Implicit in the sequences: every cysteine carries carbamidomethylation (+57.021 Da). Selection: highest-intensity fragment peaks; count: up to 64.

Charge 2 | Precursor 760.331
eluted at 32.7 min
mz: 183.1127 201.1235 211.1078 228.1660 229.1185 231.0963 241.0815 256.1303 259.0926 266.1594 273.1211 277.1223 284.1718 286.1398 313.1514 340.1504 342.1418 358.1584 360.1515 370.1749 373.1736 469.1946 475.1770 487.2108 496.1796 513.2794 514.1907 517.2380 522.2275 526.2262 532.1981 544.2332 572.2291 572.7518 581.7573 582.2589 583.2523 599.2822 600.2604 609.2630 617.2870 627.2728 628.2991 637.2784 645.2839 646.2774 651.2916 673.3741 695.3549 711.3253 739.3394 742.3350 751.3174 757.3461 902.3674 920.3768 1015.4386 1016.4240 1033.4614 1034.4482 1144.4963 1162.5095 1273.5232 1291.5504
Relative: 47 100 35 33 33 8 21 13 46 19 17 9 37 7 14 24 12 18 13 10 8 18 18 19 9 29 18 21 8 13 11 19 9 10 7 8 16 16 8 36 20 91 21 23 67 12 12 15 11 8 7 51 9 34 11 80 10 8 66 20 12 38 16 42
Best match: EVEELM[Dioxidation]EDTQHK
How sure: fairly high, 90%
Modified residues: dioxidation on M6
Calculated mass: 1518.6508 Da
Cleavages seen: 8 of 11
Order not shown by the fragments: E1-V2, T9-Q10, H11-K12
Explained peaks: 201.1235 = a2; 211.1078 = b2-H2O; 229.1185 = b2; 231.0963 = internal EE-CO; 241.0815 = internal EE-H2O; 259.0926 = internal EE; 266.1594 = y2-H2O; 277.1223 = internal LM[Dioxidation]; 284.1718 = y2; 340.1504 = b3-H2O; 358.1584 = b3; 370.1749 = y6-H2O²⁺; 469.1946 = b4-H2O; 487.2108 = b4; 513.2794 = y4; 517.2380 = y8²⁺; 572.7518 = y9-H2O²⁺; 581.7573 = y9²⁺; 582.2589 = y9²⁺ 13C; 628.2991 = y5; 637.2784 = y10-H2O²⁺; 646.2774 = y10²⁺; 739.3394 = y6-H2O; 751.3174 = prec-H2O²⁺; 757.3461 = y6; 902.3674 = y7-H2O; 920.3768 = y7; 1015.4386 = y8-H2O; 1016.4240 = y8-NH3; 1033.4614 = y8; 1144.4963 = y9-H2O; 1162.5095 = y9; 1273.5232 = y10-H2O; 1291.5504 = y10

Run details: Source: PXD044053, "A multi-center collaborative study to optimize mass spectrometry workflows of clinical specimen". Material from Homo sapiens was analysed. The protein sample was treated with trypsin for digestion. Precursors were fragmented using HCD.